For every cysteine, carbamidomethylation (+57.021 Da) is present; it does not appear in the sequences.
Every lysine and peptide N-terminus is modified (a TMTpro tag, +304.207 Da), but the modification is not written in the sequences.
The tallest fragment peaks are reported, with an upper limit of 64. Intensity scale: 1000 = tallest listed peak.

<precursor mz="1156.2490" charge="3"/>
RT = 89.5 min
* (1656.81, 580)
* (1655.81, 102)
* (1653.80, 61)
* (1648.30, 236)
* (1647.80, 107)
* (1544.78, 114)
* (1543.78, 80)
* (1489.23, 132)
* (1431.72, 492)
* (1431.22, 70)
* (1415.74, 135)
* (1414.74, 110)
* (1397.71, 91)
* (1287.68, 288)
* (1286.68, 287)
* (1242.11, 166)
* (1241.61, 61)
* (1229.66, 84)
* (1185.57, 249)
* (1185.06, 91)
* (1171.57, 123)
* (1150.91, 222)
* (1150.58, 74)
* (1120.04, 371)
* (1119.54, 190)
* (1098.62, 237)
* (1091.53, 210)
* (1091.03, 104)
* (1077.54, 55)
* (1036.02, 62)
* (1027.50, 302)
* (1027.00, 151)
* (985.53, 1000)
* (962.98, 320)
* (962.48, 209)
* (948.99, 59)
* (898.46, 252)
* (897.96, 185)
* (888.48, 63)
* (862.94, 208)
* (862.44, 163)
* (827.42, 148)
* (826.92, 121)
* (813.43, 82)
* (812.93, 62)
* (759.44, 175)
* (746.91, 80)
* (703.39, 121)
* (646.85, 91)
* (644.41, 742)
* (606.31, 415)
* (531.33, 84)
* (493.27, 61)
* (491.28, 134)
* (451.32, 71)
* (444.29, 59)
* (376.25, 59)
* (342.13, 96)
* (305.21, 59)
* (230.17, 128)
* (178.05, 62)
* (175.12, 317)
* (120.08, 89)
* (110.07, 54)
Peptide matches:
1. ADDARQLFALSCAAEEQGMLPEDLSGVIR (99%)
Elemental formula: C141[13C]7H241N39[15N]2O50S2
Theoretical neutral mass: 3465.7193 Da
Error: +1.7 ppm
Share of listed intensity explained: 79%
Backbone bonds with an ion: 21 of 28
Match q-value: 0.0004
Protein match: Guanine nucleotide-binding protein G(i) subunit alpha-2 (Gnai2, P08752)
Organism: Mus musculus
Labelled peaks: imm. F = 120.08, y1 = 175.12, cleaved tag = 305.21, internal PED = 342.13, b1 = 376.25, y4 = 444.29, b2 = 491.28, y9++ = 493.27, y5 = 531.33, b3 = 606.31, y6 = 644.41, b9++ = 646.85, b10++ = 703.39, b11++ = 746.91, y7 = 759.44, b12++ = 826.92, b12++ isotope = 827.42, b13++ = 862.44, b13++ isotope = 862.94, y8 = 888.48, b14++ = 897.96, b14++ isotope = 898.46, b15++ = 962.48, b15++ isotope = 962.98, y9 = 985.53, b16++ = 1027.00, b16++ isotope = 1027.50, b17++ = 1091.03, b17++ isotope = 1091.53, y10 = 1098.62, b18++ = 1119.54, b18++ isotope = 1120.04, precursor-NH3+++ = 1150.58, precursor-NH3+++ isotope = 1150.91, b19++ = 1185.06, b19++ isotope = 1185.57, y11 = 1229.66, b20++ = 1241.61, b20++ isotope = 1242.11, y12 = 1286.68, y12 isotope = 1287.68, y13-NH3 = 1397.71, y13 = 1414.74, y13 isotope = 1415.74, y26++ = 1431.22, y14 = 1543.78, y14 isotope = 1544.78, y15-NH3 = 1655.81

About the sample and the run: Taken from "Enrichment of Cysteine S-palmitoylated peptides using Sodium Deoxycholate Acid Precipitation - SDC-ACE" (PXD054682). The study covers Acyrthosiphon pisum and Mus musculus. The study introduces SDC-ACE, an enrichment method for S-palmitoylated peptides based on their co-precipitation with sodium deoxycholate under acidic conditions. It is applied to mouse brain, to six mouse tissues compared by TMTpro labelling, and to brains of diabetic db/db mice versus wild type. The sample: material: tissue membrane protein fraction (pooled TMT mix of six tissues); tmt channels: kidney, heart, brain, liver, brown adipose tissue, white adipose tissue (2 replicates each), tissue mixture; extract: SDC-ACE enriched de-palmitoylated peptides; method: TMTpro labelling, high pH RP fractionation, Orbitrap Exploris 480, HCD; fraction: high pH fraction 04. Proteins were cut into peptides with trypsin. Fragmentation was done with HCD.